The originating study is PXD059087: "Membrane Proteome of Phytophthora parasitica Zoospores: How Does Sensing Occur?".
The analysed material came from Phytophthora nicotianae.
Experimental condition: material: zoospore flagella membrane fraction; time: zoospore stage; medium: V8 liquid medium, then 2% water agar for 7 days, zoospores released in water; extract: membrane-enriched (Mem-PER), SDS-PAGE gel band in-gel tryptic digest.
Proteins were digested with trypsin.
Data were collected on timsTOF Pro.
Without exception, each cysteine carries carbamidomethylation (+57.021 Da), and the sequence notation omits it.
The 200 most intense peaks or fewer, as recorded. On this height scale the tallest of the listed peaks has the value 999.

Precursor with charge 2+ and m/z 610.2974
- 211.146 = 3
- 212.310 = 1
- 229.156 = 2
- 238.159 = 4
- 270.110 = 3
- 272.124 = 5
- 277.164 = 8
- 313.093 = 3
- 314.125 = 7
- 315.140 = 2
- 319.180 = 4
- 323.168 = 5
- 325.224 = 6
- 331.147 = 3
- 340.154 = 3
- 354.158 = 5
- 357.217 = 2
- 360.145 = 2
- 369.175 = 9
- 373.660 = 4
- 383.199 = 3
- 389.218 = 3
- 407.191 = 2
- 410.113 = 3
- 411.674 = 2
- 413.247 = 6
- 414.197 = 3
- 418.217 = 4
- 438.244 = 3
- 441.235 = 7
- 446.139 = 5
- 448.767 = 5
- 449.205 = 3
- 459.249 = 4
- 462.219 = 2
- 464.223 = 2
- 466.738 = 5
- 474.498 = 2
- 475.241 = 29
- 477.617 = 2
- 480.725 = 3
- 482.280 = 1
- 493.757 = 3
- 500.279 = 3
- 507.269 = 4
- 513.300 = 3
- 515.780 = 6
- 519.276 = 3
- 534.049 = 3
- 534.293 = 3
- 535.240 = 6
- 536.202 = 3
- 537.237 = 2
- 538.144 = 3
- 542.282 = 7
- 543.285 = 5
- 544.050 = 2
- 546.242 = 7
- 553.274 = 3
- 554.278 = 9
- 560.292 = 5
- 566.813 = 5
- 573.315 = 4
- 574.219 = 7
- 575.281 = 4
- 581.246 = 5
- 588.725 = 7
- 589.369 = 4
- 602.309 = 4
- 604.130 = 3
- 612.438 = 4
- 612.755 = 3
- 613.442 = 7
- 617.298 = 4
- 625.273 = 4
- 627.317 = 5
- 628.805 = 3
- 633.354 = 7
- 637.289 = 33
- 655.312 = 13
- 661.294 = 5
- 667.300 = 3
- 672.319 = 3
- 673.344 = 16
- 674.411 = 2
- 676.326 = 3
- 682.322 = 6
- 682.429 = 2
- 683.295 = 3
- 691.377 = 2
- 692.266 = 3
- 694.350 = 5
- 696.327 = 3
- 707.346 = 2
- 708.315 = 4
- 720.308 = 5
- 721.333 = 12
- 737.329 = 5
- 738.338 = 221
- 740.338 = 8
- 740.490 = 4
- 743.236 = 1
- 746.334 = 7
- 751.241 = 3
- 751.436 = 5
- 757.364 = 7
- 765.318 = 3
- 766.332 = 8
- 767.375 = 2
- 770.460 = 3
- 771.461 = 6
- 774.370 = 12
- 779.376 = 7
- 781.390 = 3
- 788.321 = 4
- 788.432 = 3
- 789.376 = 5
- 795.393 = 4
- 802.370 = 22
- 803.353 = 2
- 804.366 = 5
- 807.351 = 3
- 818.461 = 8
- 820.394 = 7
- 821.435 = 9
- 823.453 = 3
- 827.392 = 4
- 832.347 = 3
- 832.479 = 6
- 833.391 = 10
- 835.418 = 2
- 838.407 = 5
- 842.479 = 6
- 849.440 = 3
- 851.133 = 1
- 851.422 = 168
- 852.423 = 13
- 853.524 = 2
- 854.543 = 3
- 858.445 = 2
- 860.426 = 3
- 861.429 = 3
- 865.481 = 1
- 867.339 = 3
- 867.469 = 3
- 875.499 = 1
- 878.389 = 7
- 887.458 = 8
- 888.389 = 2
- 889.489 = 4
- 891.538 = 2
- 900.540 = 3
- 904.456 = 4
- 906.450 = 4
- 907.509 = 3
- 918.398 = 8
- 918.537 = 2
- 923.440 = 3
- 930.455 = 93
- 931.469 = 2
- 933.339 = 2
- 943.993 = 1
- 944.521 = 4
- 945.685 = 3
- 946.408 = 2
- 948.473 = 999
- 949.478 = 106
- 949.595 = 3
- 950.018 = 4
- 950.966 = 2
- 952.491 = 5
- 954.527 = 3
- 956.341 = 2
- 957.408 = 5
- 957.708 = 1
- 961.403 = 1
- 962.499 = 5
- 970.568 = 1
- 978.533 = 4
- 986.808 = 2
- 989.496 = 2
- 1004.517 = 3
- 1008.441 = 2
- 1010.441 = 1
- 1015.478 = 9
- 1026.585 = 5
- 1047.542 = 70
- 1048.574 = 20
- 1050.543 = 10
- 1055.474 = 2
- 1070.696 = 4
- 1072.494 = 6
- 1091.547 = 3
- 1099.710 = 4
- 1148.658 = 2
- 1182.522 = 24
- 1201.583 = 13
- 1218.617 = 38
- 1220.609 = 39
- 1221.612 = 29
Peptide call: GDVPLTETMEK (99%)
Formula: C51H86N12O20S; Theoretical neutral mass: 1218.5802 Da; Mass error: +0.0 ppm; Intensity explained: 62%; Measured neutral mass: 1218.580 Da
Peak annotations: 211.15 int(PL) | 272.12 b3 | 369.18 b4 | 441.24 int(PLTE) | 542.28 int(PLTET) | 543.29 int(PLTET) 13C | 637.29 y5 | 694.35 b7-H2O | 738.34 y6 | 795.39 b8-H2O | 851.42 y7 | 852.42 y7 13C | 948.47 y8 | 949.48 y8 13C | 1047.54 y9 | 1055.47 b10-H2O